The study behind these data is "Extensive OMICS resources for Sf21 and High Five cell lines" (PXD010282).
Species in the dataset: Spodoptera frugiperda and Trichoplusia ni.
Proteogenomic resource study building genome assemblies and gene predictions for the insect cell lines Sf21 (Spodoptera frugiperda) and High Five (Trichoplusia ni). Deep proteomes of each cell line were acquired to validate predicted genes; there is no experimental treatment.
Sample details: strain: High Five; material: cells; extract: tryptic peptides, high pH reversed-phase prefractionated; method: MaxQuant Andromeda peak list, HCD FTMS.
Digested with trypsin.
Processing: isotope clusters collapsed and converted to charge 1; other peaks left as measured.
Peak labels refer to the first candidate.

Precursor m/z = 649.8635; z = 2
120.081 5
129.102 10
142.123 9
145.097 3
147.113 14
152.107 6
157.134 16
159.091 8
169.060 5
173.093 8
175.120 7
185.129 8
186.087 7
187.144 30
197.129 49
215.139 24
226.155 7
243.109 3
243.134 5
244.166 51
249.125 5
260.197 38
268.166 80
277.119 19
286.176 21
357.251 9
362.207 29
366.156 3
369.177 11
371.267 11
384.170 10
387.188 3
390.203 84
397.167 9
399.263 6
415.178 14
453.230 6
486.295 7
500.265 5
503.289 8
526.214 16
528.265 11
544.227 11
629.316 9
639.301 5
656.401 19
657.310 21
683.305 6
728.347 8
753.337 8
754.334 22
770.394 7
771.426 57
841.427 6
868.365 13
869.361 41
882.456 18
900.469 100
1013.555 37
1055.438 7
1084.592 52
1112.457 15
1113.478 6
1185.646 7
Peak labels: [(147.113, "y(1) +K"), (244.166, "y(2) +P"), (357.251, "y(3) +I"), (486.295, "y(4) +E"), (656.401, "y(6) +GI"), (771.426, "y(7) +N(deam)"), (900.469, "y(8) +E"), (1013.555, "y(9) +I"), (1084.592, "y(10) +A"), (1185.646, "y(11) +T"), (215.139, "b(2) +LT"), (286.176, "b(3) +A"), (399.263, "b(4) +I"), (129.102, "y(1)-H2O"), (226.155, "y(2)-H2O"), (882.456, "y(8)-H2O"), (197.129, "b(2)-H2O"), (268.166, "b(3)-H2O"), (187.144, "a(2)"), (371.267, "a(4)"), (145.097, "internal-TA-CO"), (157.134, "internal-AI-CO"), (173.093, "internal-TA"), (185.129, "internal-AI"), (243.134, "internal-IE")]
Best hit: LTAIEN(deam)GIEIPK - very strong, 99%
Modifications: deamidation on N6; Theoretical neutral mass: 1297.7129 Da; Mass error: -0.4 ppm; Cleavages seen: 10 of 11; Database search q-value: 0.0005; Residues the ladder does not order: G7-I8